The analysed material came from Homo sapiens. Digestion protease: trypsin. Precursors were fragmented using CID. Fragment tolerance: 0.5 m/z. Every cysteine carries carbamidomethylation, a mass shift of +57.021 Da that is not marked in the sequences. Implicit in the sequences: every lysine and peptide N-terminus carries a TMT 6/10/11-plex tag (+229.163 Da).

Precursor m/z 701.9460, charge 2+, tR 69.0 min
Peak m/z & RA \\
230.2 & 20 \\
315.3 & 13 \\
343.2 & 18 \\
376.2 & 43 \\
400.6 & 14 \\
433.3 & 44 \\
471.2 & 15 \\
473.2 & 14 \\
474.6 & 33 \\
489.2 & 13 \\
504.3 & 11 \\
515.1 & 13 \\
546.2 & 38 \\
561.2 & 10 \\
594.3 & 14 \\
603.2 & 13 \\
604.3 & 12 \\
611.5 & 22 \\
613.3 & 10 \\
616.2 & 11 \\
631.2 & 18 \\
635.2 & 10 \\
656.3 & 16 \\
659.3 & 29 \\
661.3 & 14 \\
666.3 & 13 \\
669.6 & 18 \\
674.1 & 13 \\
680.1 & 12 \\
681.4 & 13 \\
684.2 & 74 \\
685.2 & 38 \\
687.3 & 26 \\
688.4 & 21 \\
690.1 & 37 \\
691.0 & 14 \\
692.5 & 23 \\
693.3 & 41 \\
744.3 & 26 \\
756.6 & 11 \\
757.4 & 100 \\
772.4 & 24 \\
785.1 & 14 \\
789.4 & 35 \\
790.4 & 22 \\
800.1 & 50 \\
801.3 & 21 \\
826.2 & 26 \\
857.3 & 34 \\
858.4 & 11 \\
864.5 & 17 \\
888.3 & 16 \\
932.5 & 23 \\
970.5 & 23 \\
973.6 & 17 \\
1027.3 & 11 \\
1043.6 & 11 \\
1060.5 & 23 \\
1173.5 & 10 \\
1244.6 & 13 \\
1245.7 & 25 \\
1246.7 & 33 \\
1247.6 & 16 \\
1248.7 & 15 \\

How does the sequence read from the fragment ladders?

With m/z 701.9460 and charge 2+, the precursor has a neutral mass of 1401.877 Da.

Here is the y series, read from the C-terminus and starting from water plus a proton (19.018):
y1 376.2: +357.2 = K(+229.16)
y2 433.3: +57.1 = G
y3 546.2: +112.9 = L/I
y4 659.3: +113.1 = L/I
y5 772.4: +113.1 = L/I
y6 932.5: +160.1 = C(+57.02)
y7 1060.5: +128.0 = Q
From the last y ion to the whole peptide (MH+): 342.4 = L/I with the terminal +229.16

b series, N-terminal end first, starting from the mass of a proton (1.007):
b1 343.2: +342.2 = L/I with the terminal +229.16
b2 471.2: +128.0 = Q
b3 631.2: +160.0 = C(+57.02)
b4 744.3: +113.1 = L/I
b5 857.3: +113.0 = L/I
b6 970.5: +113.2 = L/I
How far from the last b ion to MH+ minus water? 414.4 = tentatively G + K(+229.16), order unknown

The peptide LQCLLLGK is the match, with a theoretical mass of 1401.878 Da. The steps do not tell L from I, so the letters chosen there are not shown by the ladders.

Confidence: firm
Identified fragments: 343.2: b1, 376.2: y1, 433.3: y2, 471.2: b2, 546.2: y3, 603.2: a3, 613.3: b3-H2O, 631.2: b3, 659.3: y4, 744.3: b4, 772.4: y5, 857.3: b5, 858.4: b5 isotope, 932.5: y6, 970.5: b6, 1060.5: y7